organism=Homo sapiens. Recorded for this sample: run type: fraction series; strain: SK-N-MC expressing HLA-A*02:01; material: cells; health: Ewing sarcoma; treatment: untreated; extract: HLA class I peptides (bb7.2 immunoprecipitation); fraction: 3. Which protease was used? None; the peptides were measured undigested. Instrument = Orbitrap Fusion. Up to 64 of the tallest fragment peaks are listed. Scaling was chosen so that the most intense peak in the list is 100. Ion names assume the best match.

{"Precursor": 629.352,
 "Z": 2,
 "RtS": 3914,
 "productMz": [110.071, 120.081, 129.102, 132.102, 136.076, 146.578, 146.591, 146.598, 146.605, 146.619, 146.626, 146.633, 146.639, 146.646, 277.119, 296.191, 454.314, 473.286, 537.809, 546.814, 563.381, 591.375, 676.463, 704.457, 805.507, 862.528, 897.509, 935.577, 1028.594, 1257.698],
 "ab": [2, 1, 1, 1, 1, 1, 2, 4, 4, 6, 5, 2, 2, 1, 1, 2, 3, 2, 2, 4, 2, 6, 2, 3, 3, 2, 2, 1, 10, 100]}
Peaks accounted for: 454.31 b4+, 591.38 b5+, 296.19 b5++, 704.46 b6+, 805.51 b7+, 862.53 b8+, 546.81 b10++, 277.12 y2-H2O+, 473.29 b9-H2O++, 537.81 b10-H2O++, 563.38 a5+, 676.46 a6+, 1257.70 parent+, 110.07 imm(H), 120.08 imm(F)
Peptide: RILAHLTGTEF (confident)
Elemental formula: C57H92N16O16 | Share of listed intensity explained: 76% | Bond coverage: 6 of 10 | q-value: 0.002 | Precursor neutral mass: 1256.689 Da | Order not fixed by the main ion series: R1-A4, T9-E10